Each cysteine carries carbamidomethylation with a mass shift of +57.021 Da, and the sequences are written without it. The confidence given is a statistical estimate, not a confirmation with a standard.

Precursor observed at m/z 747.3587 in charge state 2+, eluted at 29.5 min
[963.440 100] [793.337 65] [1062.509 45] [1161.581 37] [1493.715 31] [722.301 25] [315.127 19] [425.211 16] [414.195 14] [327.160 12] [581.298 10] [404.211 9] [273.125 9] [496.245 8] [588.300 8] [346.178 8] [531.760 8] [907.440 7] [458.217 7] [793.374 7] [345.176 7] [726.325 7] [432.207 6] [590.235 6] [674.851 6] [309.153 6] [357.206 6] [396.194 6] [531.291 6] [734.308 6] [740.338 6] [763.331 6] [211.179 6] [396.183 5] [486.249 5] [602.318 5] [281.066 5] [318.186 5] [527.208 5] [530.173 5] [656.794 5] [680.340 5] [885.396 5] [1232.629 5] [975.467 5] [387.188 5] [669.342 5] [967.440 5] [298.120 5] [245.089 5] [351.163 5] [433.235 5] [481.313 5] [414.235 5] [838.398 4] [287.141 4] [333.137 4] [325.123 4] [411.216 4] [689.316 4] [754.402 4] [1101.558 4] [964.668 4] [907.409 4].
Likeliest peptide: SSSAVVGIACHYSR, firm, 99%
Mods: only the fixed ones; Explained intensity: 61%; Protein match: Zona pellucida sperm-binding protein 3 (LOC109104305, A0A8C1R261); Order not shown by the fragments: C10-H11, Y12-R14
Peak assignments:
y8 963.440
y6 793.337
y9 1062.509
y10 1161.581
precursor 1493.715
y5 722.301
b4-H2O 315.127
y3 425.211
b5-H2O 414.195
y10++ 581.298
a5 404.211
b7 588.300
y9++ 531.760
SSAV internal 345.176
b5 432.207
y11 1232.629
b4 333.137
b9-H2O 754.402

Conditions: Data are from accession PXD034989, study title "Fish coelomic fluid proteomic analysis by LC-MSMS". Proteins were subjected to digestion with trypsin. Run on timsTOF Pro.